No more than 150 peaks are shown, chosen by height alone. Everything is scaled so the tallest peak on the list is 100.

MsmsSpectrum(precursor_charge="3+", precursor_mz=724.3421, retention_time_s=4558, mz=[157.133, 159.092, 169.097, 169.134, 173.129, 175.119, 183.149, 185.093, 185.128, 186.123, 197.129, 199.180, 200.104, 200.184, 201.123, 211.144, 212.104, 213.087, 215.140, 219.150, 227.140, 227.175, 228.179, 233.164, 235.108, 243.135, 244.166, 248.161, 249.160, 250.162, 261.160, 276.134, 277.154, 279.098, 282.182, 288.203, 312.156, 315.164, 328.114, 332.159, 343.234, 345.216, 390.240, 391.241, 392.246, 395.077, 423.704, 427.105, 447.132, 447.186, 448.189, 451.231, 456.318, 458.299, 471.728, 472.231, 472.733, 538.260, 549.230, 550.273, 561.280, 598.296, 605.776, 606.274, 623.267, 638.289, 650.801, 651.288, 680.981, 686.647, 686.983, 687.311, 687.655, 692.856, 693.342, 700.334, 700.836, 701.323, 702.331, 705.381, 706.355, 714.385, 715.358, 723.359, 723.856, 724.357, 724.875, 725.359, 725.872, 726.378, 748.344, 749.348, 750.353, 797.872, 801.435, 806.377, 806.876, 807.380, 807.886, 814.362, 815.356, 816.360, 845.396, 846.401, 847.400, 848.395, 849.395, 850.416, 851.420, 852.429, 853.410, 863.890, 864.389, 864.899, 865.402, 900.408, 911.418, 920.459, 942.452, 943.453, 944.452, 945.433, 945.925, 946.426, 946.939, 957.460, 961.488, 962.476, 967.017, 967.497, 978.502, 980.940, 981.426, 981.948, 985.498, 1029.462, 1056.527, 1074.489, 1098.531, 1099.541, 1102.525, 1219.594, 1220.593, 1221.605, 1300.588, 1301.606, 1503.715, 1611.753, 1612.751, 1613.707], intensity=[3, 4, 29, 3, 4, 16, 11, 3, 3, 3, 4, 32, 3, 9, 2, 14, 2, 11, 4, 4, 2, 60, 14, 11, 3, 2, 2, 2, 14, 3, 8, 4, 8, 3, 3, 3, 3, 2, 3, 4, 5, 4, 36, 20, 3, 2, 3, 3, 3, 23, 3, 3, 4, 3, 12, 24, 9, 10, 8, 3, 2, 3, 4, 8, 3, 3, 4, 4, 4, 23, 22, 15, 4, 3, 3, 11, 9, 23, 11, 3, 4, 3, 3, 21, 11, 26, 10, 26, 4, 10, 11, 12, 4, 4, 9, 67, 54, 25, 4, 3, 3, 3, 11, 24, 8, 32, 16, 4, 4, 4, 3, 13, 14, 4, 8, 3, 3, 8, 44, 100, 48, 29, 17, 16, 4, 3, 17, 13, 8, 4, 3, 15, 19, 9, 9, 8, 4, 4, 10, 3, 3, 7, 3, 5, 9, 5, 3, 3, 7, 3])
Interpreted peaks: 169.097 int. PA, 175.119 y1, 183.149 a2, 185.093 int. DP-CO, 211.144 b2, 213.087 int. DP, 233.164 int. LF-CO, 235.108 int. AY, 261.160 int. LF, 279.098 int. YD, 282.182 b3, 312.156 int. PDV, 328.114 int. DPD, 332.159 int. PAY, 447.186 int. PAYD, 448.189 int. PAYD 13C, 451.231 y3, 472.231 y7-H2O(2+), 472.733 y7-H2O(2+) 13C, 538.260 y4, 561.280 int. HLFY, 605.776 b11(2+), 650.801 y10(2+), 686.647 y17(3+), 686.983 y17(3+) 13C, 687.311 y17(3+) 13C2, 700.334 y11(2+), 700.836 y11(2+) 13C, 701.323 y5, 702.331 y5 13C, 749.348 y12-NH3(2+), 797.872 y13-NH3(2+), 806.377 y13(2+), 806.876 y13(2+) 13C, 807.380 y13(2+) 13C2, 807.886 y13(2+) 13C3, 848.395 y6, 849.395 y6 13C, 853.410 b8-H2O, 863.890 y14(2+), 864.389 y14(2+) 13C, 943.453 y7-H2O, 944.452 y7-H2O 13C, 945.433 y15(2+), 961.488 y7, 980.940 y16(2+), 1029.462 y17(2+), 1098.531 y8, 1099.541 y8 13C, 1300.588 y10, 1611.753 y13
Best hit: IPAYDPDVSDHLFYSFER (99%)
Molecular formula: C101H139N23O31 | Theoretical neutral mass: 2170.0007 Da | Precursor error: +1.7 ppm | Intensity explained: 51% | Bonds covered: 14 of 17 | Observed mass: 2170.004 Da
Looks chimeric with: LIYLPPPWGTC(cam)K (2+), giving 227.175 b2, 390.240 b3, 651.288 y5, 748.344 y6, 845.396 y7, 942.452 y8

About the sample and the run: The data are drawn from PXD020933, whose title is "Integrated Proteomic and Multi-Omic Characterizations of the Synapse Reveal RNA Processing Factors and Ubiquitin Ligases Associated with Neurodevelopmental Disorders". Species listed for the study: Homo sapiens and Mus musculus. Digestion of the proteins employed trypsin. The fragmentation method was HCD, and the measurements were made on Q Exactive.